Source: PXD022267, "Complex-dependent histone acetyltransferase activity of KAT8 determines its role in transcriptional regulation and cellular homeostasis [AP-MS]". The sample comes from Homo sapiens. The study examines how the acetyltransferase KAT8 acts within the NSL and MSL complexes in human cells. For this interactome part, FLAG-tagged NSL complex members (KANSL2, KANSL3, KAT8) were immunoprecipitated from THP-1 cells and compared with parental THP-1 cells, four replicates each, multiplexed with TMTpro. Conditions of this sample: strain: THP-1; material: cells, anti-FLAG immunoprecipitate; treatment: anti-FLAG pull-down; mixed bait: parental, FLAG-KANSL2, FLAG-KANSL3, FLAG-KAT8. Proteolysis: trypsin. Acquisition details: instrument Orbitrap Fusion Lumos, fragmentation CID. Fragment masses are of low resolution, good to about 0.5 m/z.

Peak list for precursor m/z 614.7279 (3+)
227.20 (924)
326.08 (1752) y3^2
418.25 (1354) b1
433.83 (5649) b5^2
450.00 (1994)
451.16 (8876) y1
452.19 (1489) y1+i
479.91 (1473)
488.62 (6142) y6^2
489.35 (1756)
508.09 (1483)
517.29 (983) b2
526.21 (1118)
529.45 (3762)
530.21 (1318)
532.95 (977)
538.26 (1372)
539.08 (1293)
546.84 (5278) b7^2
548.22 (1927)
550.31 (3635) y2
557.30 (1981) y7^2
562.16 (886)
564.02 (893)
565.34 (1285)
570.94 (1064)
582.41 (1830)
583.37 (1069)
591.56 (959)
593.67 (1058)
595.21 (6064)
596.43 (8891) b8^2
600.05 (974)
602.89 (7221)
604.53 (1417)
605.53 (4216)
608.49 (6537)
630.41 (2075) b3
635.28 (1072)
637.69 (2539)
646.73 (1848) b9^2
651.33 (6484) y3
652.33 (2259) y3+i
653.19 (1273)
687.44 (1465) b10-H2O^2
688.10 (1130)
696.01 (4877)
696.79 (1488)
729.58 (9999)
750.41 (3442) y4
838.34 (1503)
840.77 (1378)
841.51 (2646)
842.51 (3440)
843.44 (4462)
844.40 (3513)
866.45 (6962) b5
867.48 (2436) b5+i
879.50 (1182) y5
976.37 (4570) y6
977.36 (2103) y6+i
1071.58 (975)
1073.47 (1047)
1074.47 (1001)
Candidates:
- (tmtpro)-LVIVHPEVTVK(tmtpro) - almost certain, 99%
Formula: C74[13C]14H150N16[15N]4O21
Calculated monoisotopic mass: 1841.1636 Da
Matched intensity: 45%
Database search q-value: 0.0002
From protein: Gem-associated protein 4 (GEMIN4, P57678)
Protein positions: 552-562
Protein's organism: Homo sapiens
Precursor neutral mass: 1841.162 Da